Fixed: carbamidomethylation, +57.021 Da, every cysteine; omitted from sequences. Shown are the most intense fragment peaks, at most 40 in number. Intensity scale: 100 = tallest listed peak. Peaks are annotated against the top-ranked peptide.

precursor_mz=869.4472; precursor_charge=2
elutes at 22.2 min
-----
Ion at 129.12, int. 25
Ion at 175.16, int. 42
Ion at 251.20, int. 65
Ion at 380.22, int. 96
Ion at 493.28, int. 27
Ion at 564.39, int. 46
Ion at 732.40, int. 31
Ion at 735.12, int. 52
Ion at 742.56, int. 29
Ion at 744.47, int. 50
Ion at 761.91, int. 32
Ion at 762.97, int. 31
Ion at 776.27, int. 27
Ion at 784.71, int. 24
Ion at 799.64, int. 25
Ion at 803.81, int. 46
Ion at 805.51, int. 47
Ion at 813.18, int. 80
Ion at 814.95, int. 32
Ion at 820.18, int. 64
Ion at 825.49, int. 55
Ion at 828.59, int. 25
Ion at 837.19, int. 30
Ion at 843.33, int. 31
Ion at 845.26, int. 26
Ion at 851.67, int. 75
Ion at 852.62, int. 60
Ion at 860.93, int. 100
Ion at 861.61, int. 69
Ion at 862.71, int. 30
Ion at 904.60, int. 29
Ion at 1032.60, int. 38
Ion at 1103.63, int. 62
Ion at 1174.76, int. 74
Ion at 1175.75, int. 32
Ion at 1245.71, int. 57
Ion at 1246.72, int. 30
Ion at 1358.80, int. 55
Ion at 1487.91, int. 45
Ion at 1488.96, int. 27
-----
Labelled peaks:
ion	m/z
y1	175.16
y8	904.60
y9	1032.60
y10	1103.63
y11	1174.76
y12	1245.71
y13	1358.80
y14	1487.91
y14++	744.47
y15++	813.18
b2	251.20
b3	380.22
b4	493.28
b5	564.39
y11 13C	1175.75
y12 13C	1246.72
y14 13C	1488.96
Potential peptides:
- LHELAAAQEAEKNASR (confident)
Modified residues: none
Formula: C72H120N24O26
Theoretical neutral mass: 1736.8806 Da
Precursor mass error: -0.4 ppm
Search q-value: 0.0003
Species: Toxoplasma gondii
Order not shown by the fragments: E9-S15

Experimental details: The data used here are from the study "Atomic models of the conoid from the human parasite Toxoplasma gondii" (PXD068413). The biological source of the sample is Toxoplasma gondii. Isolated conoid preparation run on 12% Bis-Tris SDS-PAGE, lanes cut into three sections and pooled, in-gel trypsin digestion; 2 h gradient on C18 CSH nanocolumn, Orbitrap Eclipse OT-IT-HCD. Proteolysis: trypsin. Recorded on Orbitrap Eclipse. Expect fragment mass errors of up to 0.5 m/z.